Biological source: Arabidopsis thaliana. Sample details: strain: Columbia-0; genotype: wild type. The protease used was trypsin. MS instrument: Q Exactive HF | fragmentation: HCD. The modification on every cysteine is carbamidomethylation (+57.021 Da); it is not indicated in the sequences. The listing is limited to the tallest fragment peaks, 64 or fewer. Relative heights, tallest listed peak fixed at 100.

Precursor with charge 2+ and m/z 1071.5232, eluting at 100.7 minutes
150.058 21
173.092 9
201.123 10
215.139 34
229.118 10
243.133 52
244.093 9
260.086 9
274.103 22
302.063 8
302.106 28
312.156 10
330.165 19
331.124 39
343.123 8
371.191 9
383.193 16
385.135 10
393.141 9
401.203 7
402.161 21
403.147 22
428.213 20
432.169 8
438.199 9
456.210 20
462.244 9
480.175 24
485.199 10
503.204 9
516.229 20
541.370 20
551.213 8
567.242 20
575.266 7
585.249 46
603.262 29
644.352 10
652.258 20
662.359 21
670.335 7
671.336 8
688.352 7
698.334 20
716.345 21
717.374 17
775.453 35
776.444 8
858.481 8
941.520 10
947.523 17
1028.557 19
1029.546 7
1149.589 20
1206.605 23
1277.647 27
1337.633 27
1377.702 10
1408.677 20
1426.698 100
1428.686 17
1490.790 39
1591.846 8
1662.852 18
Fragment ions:
150.058  y1
393.141  y4
480.175  y5
551.213  y6
652.258  y7
1426.698  y14
243.133  b2
330.165  b3
401.203  b4
516.229  b5
603.262  b6
716.345  b7
1377.702  b13
1490.790  b14
1408.677  y14-H2O
312.156  b3-H2O
383.193  b4-H2O
585.249  b6-H2O
698.334  b7-H2O
215.139  a2
575.266  a6
688.352  a7
173.092  TA internal
201.123  SI internal
244.093  DGA internal
260.086  SDG internal
274.103  SAD internal
331.124  ASDG internal
403.147  ESAD internal
462.244  PNLH internal
662.359  PNLHSI internal
Sequence: IESADSIPNLHSIITASDGAM (prob. 0.99)
Calculated mass: 2141.0310 Da; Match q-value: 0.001; Cleavage: one end was not made by the enzyme